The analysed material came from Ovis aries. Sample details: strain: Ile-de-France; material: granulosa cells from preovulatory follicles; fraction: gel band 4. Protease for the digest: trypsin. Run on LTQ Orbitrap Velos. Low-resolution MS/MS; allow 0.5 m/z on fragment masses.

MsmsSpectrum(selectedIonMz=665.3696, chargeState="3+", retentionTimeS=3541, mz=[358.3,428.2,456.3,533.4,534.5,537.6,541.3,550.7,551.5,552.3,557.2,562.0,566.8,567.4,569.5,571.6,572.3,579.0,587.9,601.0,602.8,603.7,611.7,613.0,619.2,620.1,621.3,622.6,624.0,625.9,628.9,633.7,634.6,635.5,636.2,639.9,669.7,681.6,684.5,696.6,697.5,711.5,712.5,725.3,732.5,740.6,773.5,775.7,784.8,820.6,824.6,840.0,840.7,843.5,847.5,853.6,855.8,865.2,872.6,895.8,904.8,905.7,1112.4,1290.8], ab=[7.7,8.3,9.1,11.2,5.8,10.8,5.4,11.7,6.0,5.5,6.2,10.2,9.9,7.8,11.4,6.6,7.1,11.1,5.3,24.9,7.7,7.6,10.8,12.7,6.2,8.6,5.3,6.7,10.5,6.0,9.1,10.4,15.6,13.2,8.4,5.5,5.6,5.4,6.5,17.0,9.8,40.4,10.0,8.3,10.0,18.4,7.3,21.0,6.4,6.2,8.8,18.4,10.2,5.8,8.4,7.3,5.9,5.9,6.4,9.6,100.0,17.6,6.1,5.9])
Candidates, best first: {"SVEESAGLVGLKLPQQPGGK": 0.99}
Precursor error: +1.3 ppm; Explained intensity: 38%; Bonds covered: 10 of 19; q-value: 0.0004; Protein match: Formation of mitochondrial complex V assembly factor 1 homolog (FMC1, A0AC11AWB6); Residues: 90-109; Taxon: Ovis aries; Residues the ladder does not order: S1-V2, S5-A6, G7-L8, L11-K12, P14-Q16, P17-K20
Ions assigned:
- y4, 358.3
- b10-H2O²⁺, 456.3
- y10²⁺, 533.4
- y11²⁺, 562.0
- y12²⁺, 611.7
- y14²⁺, 696.6
- y7, 711.5
- y7 M+1, 712.5
- b8, 773.5
- y16²⁺, 775.7
- y8, 824.6
- y17²⁺, 840.0
- y18²⁺, 904.8